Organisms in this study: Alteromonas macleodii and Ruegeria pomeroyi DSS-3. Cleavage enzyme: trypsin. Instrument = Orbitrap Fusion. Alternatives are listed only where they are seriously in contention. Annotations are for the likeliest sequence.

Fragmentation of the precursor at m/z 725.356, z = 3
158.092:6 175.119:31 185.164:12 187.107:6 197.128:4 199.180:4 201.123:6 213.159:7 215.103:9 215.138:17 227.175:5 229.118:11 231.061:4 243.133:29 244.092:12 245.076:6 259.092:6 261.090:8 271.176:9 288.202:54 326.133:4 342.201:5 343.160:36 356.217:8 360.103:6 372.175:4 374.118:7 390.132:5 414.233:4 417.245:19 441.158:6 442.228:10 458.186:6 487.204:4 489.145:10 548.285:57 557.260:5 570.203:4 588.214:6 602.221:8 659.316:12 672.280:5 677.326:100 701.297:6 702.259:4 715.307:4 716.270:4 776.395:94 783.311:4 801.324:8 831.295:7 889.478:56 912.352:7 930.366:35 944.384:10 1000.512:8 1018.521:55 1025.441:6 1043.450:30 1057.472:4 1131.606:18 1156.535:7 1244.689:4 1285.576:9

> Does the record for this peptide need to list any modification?
Modifications to report: none.

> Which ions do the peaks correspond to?
175.119 y1, 288.202 y2, 417.245 y3, 548.285 y4, 677.326 y5, 776.395 y6, 889.478 y7, 1018.521 y8, 1131.606 y9, 1244.689 y10, 215.103 b2, 343.160 b3, 442.228 b4, 557.260 b5, 672.280 b6, 801.324 b7, 930.366 b8, 1043.450 b9, 1156.535 b10, 1285.576 b11, 158.092 y1-NH3, 271.176 y2-NH3, 659.316 y5-H2O, 1000.512 y8-H2O, 326.133 b3-NH3, 783.311 b7-H2O, 912.352 b8-H2O, 1025.441 b9-H2O, 187.107 a2, 414.233 a4, 185.164 internal LV-CO, 199.180 internal LL-CO, 201.123 internal VE-CO, 213.159 internal LV, 215.138 internal EL-CO, 227.175 internal LL, 229.118 internal VE, 231.061 internal DD, 243.133 internal EL, 244.092 internal DQ, 245.076 internal DE, 259.092 internal EE, 261.090 internal EM, 342.201 internal ELV, 356.217 internal ELL, 360.103 internal DDE, 372.175 internal EEL, 374.118 internal DEE, 390.132 internal EME, 458.186 internal DQVD, 487.204 internal DEEL, 489.145 internal DDEE

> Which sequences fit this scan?
VDQVDDEELLELVEMEIR - 99%

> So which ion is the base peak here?
Ion y5 is the peak at m/z 677.326: the last 5 residues (EMEIR), charge 1+.

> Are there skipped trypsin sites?
None were missed.

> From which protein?
Elongation factor Tu (tuf1, Q5LMR5, Ruegeria pomeroyi), residues 133 to 150.

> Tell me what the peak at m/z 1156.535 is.
m/z 1156.535 is due to b10, that is, the first 10 residues (VDQVDDEELL), charge 1+.